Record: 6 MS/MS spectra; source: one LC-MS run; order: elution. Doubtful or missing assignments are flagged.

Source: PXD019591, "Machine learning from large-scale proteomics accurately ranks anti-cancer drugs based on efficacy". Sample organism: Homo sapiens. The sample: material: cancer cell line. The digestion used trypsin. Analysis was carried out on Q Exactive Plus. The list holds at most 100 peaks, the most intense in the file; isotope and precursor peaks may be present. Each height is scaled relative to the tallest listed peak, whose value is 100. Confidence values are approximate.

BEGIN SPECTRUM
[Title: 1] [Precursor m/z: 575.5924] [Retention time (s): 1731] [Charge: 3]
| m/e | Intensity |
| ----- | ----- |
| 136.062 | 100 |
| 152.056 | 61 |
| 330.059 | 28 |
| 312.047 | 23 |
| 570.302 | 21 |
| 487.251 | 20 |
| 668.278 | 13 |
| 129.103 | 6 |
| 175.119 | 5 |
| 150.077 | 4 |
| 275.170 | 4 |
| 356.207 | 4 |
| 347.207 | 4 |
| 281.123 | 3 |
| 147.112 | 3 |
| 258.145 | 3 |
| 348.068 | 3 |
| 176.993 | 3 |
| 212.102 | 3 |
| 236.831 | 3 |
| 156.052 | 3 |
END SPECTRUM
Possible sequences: unknown

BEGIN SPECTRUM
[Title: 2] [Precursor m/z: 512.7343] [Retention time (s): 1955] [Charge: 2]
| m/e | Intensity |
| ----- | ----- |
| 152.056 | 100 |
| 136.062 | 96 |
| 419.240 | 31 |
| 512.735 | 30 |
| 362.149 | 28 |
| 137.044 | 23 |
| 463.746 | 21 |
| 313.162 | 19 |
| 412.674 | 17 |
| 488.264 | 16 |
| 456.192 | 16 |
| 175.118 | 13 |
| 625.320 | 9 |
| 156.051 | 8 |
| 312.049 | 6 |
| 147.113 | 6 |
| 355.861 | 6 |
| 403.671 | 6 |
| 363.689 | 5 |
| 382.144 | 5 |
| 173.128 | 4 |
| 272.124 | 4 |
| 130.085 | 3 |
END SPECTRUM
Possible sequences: no confident match

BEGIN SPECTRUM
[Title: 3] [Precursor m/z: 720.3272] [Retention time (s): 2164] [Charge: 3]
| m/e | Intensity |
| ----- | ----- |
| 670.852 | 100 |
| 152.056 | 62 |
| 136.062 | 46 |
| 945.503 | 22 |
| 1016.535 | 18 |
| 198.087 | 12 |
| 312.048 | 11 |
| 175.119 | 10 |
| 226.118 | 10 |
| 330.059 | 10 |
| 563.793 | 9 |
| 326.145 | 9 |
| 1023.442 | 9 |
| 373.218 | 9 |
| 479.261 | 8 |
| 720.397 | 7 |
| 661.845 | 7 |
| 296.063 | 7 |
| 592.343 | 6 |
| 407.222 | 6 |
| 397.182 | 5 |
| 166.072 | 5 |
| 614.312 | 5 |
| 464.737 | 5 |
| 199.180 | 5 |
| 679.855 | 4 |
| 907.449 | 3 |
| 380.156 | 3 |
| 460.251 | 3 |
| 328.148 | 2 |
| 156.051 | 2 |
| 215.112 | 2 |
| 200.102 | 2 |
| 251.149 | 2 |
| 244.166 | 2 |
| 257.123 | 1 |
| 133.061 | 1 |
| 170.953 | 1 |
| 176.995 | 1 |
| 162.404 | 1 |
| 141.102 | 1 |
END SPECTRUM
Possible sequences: no peptide assigned

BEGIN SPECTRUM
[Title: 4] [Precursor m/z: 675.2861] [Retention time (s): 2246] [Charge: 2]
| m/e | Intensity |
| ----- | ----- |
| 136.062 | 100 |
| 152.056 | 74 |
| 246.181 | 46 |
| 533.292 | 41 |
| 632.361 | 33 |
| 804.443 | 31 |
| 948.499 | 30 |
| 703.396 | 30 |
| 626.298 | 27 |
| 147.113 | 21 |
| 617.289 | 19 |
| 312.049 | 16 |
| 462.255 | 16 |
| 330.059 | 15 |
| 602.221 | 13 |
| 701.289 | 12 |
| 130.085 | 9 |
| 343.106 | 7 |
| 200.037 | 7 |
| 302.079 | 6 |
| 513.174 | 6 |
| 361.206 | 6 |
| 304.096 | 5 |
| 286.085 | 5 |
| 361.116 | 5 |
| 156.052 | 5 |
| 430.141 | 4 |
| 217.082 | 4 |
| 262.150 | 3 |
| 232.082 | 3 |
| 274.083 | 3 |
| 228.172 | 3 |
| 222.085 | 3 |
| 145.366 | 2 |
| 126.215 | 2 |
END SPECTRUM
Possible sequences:
* SS[+79.9663]M[+15.9949]GSTAVATDVK 65%
* S[+79.9663]SM[+15.9949]GSTAVATDVK 30%
The fragments leave the site open.
Marked peaks under the best match: 147.113 -> y(1), 246.181 -> y(2), 361.206 -> y(3), 462.255 -> y(4), 533.292 -> y(5), 632.361 -> y(6), 703.396 -> y(7), 804.443 -> y(8), 948.499 -> y(10), 130.085 -> y(1)-NH3, 228.172 -> y(2)-H2O, 304.096 -> b(3)-H3PO4, 361.116 -> b(4)-H3PO4, 626.298 -> precursor-H3PO4++, 217.082 -> int TD

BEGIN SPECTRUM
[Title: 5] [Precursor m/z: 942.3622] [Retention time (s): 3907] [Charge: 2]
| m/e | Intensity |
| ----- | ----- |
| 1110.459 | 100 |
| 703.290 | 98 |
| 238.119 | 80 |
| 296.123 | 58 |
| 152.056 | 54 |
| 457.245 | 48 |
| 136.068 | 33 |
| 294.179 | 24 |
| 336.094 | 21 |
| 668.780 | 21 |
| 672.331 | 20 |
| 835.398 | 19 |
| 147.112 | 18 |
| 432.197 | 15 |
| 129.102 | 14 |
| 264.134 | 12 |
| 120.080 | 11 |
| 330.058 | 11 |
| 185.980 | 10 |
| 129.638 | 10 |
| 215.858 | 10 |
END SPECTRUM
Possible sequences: no confident match

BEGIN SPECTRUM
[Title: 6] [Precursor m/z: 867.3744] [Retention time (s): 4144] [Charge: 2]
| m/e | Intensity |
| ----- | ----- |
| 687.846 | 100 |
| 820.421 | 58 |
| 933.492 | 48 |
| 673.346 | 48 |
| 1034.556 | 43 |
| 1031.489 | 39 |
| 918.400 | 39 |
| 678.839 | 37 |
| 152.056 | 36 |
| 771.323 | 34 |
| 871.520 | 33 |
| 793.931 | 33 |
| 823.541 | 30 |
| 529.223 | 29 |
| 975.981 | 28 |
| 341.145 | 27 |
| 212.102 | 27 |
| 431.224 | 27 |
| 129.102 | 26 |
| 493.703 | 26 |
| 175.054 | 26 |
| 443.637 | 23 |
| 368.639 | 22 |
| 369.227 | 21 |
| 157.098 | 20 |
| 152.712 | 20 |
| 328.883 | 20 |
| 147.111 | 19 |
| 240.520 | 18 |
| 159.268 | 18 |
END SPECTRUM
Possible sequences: none found